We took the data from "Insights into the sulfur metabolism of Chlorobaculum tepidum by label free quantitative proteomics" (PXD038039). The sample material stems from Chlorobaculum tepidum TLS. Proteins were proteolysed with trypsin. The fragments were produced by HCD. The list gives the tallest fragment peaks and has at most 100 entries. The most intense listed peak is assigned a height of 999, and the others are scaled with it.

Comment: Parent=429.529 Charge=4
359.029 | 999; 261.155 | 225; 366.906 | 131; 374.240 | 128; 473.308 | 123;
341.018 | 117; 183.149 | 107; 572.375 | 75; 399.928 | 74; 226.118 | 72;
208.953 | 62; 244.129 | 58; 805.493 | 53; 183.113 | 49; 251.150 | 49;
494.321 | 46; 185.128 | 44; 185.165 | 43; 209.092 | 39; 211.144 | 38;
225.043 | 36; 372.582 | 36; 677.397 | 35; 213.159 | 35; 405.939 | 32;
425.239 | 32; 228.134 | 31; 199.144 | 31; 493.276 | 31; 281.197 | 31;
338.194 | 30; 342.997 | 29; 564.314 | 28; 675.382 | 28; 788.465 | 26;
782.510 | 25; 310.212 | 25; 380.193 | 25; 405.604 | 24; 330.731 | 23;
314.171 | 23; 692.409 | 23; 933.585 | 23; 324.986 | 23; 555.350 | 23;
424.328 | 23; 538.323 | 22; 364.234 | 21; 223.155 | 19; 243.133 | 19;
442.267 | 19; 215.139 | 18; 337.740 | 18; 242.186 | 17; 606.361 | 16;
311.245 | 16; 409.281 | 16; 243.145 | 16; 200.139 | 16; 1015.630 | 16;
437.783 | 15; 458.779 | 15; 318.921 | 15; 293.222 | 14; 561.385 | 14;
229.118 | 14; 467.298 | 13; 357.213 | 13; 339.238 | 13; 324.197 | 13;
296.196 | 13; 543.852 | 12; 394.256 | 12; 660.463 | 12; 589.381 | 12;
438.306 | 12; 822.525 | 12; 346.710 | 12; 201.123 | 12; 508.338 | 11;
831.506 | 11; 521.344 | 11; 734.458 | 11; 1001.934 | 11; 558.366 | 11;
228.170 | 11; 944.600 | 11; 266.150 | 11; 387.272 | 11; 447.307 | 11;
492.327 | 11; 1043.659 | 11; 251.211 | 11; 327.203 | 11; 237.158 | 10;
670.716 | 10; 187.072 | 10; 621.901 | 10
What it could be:
- KALELHLKPIVVINK - 0.99
Mods: none
Elemental formula: C81H143N21O19
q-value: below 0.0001
Protein match: Large ribosomal subunit assembly factor BipA (typA, Q8KCJ5)
Residues: 117-131
Protein's organism: Chlorobaculum tepidum
Precursor neutral mass: 1714.087 Da
Peak assignments:
m/z 261.155: y2
m/z 374.240: y3
m/z 473.308: y4
m/z 237.158: y4^2
m/z 572.375: y5
m/z 782.510: y7
m/z 200.139: b2
m/z 442.267: b4
m/z 555.350: b5
m/z 692.409: b6
m/z 346.710: b6^2
m/z 805.493: b7
m/z 933.585: b8
m/z 467.298: b8^2
m/z 621.901: b11^2
m/z 243.145: y2-H2O
m/z 244.129: y2-NH3
m/z 357.213: y3-NH3
m/z 183.113: b2-NH3
m/z 296.196: b3-NH3
m/z 425.239: b4-NH3
m/z 538.323: b5-NH3
m/z 675.382: b6-NH3
m/z 338.194: b6-NH3^2
m/z 788.465: b7-NH3
m/z 310.212: int. PIV
m/z 314.171: int. ALE
m/z 327.203: int. VIN
m/z 339.238: int. LKP
m/z 364.234: int. LHL
m/z 380.193: int. ELH
m/z 409.281: int. PIVV
m/z 438.306: int. KPIV
m/z 492.327: int. LHLK
m/z 493.276: int. LELH